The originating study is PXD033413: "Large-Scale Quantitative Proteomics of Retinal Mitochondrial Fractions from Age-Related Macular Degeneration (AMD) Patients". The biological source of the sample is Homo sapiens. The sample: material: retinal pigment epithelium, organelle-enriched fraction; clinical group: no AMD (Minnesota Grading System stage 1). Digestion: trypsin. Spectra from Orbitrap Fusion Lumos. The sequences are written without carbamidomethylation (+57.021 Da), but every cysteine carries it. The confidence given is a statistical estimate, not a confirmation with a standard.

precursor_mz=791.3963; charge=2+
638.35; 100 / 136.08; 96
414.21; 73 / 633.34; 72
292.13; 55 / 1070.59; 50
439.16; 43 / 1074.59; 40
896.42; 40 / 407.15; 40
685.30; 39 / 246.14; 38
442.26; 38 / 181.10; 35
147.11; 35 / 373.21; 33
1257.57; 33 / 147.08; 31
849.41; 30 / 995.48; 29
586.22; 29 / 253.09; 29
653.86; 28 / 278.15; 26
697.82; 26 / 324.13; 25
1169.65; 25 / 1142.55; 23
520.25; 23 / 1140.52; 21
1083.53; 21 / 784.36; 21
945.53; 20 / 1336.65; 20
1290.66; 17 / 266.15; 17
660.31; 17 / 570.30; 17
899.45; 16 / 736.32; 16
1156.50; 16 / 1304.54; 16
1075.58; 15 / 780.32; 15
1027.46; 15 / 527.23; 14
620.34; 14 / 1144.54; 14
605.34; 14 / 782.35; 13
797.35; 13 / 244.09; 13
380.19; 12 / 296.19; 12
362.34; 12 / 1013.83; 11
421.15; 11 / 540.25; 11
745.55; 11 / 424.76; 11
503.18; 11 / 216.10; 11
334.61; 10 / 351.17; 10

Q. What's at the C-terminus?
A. That is glutamine (Q).

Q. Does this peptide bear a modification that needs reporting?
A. No, nothing to report.

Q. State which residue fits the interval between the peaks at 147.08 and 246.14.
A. The observed gap, 99.06, agrees with the residue mass of valine (V), 99.07.

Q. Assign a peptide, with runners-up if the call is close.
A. YQDTPGVEHIPVVQ [99%]

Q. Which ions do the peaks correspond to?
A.
y1: 147.08
y2: 246.14
y4: 442.26
y10: 1074.59
y12: 1290.66
b2: 292.13
b3: 407.15
b10: 1140.52
b12: 1336.65
b12-NH3++: 660.31
EHI internal: 380.19
PGVEH internal: 520.25
PGVEHI internal: 633.34
imm. Y: 136.08

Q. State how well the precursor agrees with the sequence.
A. From the calculated m/z, 791.3990, an error of -3.4 ppm follows.

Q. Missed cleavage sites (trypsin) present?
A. It has none.

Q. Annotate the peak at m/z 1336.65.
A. For m/z 1336.65, the assignment is b12: the first 12 residues (YQDTPGVEHIPV), charge 1+.